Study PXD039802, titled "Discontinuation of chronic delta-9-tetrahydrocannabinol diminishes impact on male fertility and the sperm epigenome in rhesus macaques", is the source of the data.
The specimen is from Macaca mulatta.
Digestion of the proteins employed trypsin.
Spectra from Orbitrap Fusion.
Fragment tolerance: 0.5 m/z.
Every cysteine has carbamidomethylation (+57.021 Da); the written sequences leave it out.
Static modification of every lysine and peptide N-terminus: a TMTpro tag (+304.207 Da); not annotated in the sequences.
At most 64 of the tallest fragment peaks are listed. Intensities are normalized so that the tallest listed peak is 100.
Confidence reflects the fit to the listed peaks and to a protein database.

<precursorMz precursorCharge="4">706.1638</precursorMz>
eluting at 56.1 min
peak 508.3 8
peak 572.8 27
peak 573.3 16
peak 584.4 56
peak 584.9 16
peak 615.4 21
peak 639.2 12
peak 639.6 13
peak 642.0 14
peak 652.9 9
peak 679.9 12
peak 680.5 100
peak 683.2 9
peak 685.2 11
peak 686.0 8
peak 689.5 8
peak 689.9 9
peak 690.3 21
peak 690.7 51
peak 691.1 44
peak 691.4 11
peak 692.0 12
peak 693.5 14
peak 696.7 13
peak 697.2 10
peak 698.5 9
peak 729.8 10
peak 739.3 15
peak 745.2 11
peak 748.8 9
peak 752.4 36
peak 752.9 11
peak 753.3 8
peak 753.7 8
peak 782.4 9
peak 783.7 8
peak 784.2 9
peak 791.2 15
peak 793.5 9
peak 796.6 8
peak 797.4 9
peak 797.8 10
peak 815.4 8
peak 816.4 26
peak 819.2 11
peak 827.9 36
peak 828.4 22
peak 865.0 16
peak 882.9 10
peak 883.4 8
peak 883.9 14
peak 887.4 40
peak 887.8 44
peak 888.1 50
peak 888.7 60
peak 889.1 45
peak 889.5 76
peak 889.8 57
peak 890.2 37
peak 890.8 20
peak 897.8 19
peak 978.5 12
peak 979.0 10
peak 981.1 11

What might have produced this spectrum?
FYHPEKEDGKLNK
Match confidence: 0.95

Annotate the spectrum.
{"y5++": 584.4, "b2": 615.4, "y6++": 642.0, "y10+++": 691.1, "b3": 752.4, "b8++": 827.9, "b5": 978.5}